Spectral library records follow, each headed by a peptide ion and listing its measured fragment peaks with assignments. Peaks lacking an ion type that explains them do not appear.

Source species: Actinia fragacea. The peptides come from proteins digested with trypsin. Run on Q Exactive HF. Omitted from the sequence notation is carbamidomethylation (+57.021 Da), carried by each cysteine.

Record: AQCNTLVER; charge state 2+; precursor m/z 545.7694
101.071	9	imm(Q)
133.043	12	imm(C(cam))
175.119	62	y1+
183.076	32	b2-NH3+
200.103	39	b2+
304.161	17	y2+
329.181	10	NTL internal
403.229	18	y3+
501.244	13	y8-H2O++
516.313	17	y4+
617.360	19	y5+
731.402	29	y6+
874.409	11	y7-NH3+
891.433	100	y7+
1002.463	16	y8-NH3+
Conf.: confident, 99%